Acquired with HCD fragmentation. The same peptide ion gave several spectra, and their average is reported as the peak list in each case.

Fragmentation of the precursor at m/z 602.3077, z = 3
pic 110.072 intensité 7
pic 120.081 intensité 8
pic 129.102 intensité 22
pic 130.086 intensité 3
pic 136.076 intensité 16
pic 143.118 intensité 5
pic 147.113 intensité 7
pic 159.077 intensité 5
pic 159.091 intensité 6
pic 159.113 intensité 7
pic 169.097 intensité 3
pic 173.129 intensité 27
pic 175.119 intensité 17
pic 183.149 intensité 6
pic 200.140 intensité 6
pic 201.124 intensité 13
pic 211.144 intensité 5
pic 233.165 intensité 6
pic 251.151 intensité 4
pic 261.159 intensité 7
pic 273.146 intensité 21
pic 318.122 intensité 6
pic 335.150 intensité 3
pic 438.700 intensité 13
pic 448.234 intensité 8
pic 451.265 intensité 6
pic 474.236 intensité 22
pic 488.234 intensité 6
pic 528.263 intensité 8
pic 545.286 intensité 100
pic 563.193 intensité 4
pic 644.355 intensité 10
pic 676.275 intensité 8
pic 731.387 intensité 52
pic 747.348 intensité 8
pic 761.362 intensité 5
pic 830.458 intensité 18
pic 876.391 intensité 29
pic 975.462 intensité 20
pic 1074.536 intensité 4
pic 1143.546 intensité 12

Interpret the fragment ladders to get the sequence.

The uncharged mass of the precursor at m/z 602.3077 (3+) is 1803.901 Da.

y ladder (C-terminus first), start = water + proton (19.018):
y1 175.119: +156.101 = R
y ion 335.150: +160.031 = maybe C + G; order not shown
y ion 448.234: +113.084 = L/I
y ion 545.286: +97.052 = P
y ion 644.355: +99.069 = V
y ion 731.387: +87.032 = S
y ion 830.458: +99.071 = V
Step from the last y ion to MH+: 974.45 = a gap, left open

Stepping through the b ions from the N-terminus, beginning from a proton (1.007):
b2 201.124: +200.117 = maybe L/I + S, or T + V; order not shown
b4 451.265: +250.141 = maybe H + L/I; order not shown
b6 761.362: +310.097 = maybe M(+15.99) + Y; order not shown
b7 876.391: +115.029 = D
b8 975.462: +99.071 = V
b9 1074.536: +99.074 = V

Partial sequence: [200.117][250.141][310.097]DVVSVPL[160.031]R. Any L could be I.

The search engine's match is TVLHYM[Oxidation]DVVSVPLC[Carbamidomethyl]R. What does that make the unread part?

200.117 Da is TV, whose residues add up to 200.116.
250.141 Da is LH, whose residues add up to 250.143.
310.097 Da is YM[Oxidation], whose residues add up to 310.099.
160.031 Da is C[Carbamidomethyl], whose residues add up to 160.031.
Its calculated mass is 1803.901 Da, and the precursor gives 1803.901.

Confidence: 0.99
Assignments:
mz,ion
110.072,Imm-H
136.076,Imm-Y
173.129,a2
175.119,y1
183.149,int PL-CO
201.124,b2
211.144,int PL
251.151,int LH
273.146,y4++
318.122,y2-NH3
335.150,y2
438.700,b7++
448.234,y3
451.265,b4
488.234,b8++
528.263,y4-NH3
545.286,y4
563.193,int HYM[Oxidation]D
644.355,y5
731.387,y6
761.362,b6
830.458,y7
876.391,b7
975.462,b8
1074.536,b9
1143.546,b10-H2O